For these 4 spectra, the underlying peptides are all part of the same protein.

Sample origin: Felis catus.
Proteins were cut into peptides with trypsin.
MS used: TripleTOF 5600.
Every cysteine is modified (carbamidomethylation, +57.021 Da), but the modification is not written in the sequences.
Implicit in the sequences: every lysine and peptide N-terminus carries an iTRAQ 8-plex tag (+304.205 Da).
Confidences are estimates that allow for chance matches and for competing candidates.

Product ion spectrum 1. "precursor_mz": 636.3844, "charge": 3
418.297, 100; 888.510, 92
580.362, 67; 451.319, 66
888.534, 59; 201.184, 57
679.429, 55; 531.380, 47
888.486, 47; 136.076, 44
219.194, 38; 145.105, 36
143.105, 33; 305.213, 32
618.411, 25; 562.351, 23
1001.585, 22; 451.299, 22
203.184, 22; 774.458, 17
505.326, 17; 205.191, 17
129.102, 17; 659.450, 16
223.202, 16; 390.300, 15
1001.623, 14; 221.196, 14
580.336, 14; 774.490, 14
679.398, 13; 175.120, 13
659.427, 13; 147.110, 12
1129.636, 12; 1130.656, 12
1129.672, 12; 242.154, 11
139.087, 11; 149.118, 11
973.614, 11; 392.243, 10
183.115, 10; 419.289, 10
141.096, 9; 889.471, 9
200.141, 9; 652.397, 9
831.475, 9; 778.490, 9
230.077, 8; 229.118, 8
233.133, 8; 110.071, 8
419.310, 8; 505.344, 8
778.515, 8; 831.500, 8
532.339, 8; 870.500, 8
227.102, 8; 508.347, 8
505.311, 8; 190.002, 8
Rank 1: ILQDGGLQVVEK - 0.99
Explained peaks:
418.297: b_1
888.510: b_6
580.362: y_2
451.319: y_1
888.534: y_5-H2O
679.429: y_3
531.380: b_2
305.213: tag ion
562.351: y_2-H2O
1001.585: b_7
774.458: b_4
659.450: b_3
390.300: a_1
1001.623: y_6-H2O
1129.636: b_8
778.490: y_4
230.077: int(DGG)
229.118: int(VE)
831.500: b_5
870.500: b_6-H2O

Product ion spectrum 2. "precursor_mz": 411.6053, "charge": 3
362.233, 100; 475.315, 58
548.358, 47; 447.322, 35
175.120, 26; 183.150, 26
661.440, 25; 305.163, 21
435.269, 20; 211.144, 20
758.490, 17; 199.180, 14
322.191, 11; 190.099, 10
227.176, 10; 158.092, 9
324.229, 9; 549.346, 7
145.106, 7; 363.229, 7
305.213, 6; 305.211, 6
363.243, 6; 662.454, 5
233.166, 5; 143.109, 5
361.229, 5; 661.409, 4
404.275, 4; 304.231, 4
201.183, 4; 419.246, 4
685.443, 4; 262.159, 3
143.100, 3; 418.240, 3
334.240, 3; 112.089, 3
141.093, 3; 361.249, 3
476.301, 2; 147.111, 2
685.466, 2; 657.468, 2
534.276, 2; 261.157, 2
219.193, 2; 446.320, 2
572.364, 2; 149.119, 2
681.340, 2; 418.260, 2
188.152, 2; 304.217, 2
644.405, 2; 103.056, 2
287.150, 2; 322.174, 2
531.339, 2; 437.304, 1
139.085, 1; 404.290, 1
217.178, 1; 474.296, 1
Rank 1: GLPLLIFR - 0.99
Explained peaks:
362.233: b_1
475.315: b_2
548.358: y_4
447.322: a_2
175.120: y_1
183.150: int(LP-CO)
661.440: y_5
305.163: y_2-NH3
435.269: y_3
211.144: int(LP)
758.490: y_6
199.180: int(LL-CO)
322.191: y_2
227.176: int(LL)
158.092: y_1-NH3
324.229: int(LPL)
305.213: tag ion
233.166: int(IF-CO)
418.240: y_3-NH3
334.240: a_1
685.466: b_4
261.157: int(IF)
572.364: b_3
644.405: y_5-NH3
531.339: y_4-NH3

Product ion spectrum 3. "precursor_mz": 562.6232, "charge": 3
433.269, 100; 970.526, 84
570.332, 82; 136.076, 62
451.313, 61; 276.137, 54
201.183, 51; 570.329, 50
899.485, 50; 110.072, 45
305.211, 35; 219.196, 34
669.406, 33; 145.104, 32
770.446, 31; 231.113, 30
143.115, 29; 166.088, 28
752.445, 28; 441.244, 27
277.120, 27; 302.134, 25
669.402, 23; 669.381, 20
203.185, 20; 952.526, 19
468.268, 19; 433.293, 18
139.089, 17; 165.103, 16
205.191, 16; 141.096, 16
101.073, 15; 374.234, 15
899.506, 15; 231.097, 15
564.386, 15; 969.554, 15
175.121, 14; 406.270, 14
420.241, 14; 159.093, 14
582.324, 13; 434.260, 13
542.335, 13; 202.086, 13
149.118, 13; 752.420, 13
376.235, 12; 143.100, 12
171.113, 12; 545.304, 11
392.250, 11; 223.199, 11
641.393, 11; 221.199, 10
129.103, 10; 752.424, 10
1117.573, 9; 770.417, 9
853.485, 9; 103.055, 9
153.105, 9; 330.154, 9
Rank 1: QHVTEAFQFQF - 0.99
Explained peaks:
433.269: b_1
970.526: b_6
570.329: b_2
899.485: b_5
110.072: immonium H
305.211: tag ion
770.446: b_4
166.088: y_1
752.445: b_4-H2O
441.244: b_5-H2O²⁺
277.120: y_2-NH3
302.134: int(TEA)
669.402: b_3
952.526: b_6-H2O
542.335: a_2
641.393: a_3
1117.573: b_7

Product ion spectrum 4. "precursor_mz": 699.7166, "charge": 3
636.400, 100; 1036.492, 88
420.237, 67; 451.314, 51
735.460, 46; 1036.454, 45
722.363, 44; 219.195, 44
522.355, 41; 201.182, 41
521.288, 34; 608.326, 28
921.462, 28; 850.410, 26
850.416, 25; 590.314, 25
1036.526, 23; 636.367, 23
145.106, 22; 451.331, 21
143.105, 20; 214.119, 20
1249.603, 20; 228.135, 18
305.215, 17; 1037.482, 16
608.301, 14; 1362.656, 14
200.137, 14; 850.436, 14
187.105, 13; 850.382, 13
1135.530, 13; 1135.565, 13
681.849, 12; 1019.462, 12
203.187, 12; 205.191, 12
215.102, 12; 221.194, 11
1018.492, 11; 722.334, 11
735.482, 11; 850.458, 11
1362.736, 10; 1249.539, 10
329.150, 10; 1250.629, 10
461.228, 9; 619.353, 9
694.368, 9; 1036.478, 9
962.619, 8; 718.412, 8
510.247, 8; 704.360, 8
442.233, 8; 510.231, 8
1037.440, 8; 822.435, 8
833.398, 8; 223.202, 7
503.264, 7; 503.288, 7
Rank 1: DTSNQADVNLVNAK - 0.99
Explained peaks:
636.400: y_3
420.237: b_1
451.314: y_1
735.460: y_4
722.363: b_4
522.355: y_2
521.288: b_2
608.326: b_3
921.462: b_6
850.416: b_5
590.314: b_3-H2O
214.119: int(VN)
1249.603: b_9
228.135: int(NL)
305.215: tag ion
1362.656: b_10
200.137: int(NL-CO)
1135.565: b_8
1019.462: b_7-NH3
215.102: int(DV)
1018.492: b_7-H2O
694.368: a_4
1036.478: b_7
704.360: b_4-H2O
442.233: int(DVNL)
833.398: b_5-NH3

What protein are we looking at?
D-3-phosphoglycerate dehydrogenase (PHGDH, A0ABI8A0S0).

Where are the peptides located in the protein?
ILQDGGLQVVEK (22-33), DTSNQADVNLVNAK (381-394), GLPLLIFR (462-469), QHVTEAFQFQF (523-533).

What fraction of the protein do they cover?
8% of the sequence (45 out of 533 residues).